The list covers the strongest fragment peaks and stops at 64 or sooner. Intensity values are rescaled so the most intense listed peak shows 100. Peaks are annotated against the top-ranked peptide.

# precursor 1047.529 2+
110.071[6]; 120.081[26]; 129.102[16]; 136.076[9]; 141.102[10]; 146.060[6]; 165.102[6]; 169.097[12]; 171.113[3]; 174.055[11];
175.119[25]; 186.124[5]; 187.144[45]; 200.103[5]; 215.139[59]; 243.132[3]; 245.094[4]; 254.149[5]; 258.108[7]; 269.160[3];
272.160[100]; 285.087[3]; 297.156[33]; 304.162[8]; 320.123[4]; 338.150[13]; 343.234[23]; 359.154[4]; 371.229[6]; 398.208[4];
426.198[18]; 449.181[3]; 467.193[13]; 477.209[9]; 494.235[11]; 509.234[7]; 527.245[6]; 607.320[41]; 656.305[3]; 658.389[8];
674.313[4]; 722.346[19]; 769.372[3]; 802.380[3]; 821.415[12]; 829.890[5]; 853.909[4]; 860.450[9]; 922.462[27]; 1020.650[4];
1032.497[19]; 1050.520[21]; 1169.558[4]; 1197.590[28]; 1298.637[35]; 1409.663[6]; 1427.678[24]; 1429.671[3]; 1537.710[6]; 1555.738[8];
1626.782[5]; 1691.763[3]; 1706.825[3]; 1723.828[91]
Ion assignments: 175.119 y(1), 304.162 y(2), 494.235 y(3), 607.320 y(4), 722.346 y(5), 821.415 y(6), 922.462 y(7), 1050.520 y(8), 1197.590 y(9), 1298.637 y(10), 1427.678 y(11), 1555.738 y(12), 1626.782 y(13), 1723.828 y(14), 215.139 b(2), 272.160 b(3), 371.229 b(4), 477.209 y(3)-NH3, 1409.663 y(11)-H2O, 769.372 y(12)-H2O 2+, 853.909 y(14)-NH3 2+, 254.149 b(3)-H2O, 187.144 a(2), 343.234 a(4), 141.102 internal PA-CO, 169.097 internal PA, 171.113 internal LG, 200.103 internal AQ, 258.108 internal QE, 297.156 internal PAQ, 320.123 internal W(+3.99)E, 359.154 internal QET, 426.198 internal PAQE, 527.245 internal PAQET, 674.313 internal PAQETF, 120.081 F immonium
Potential peptides:
* TLGVPAQETFQTVDLW(+3.99)ER	0.90
Modifications: oxidation to kynurenine on W16 | Theoretical neutral mass: 2093.0429 Da | Share of listed intensity explained: 80% | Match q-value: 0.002 | Neutral mass: 2093.043 Da

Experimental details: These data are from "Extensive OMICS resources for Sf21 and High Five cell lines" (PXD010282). Organisms in this study: Spodoptera frugiperda and Trichoplusia ni. Recorded for this sample: strain: Sf21; material: cells; extract: tryptic peptides, high pH reversed-phase prefractionated; method: MaxQuant Andromeda peak list, HCD FTMS. The proteins were cleaved with trypsin. Processing: isotope clusters collapsed and converted to charge 1; other peaks left as measured.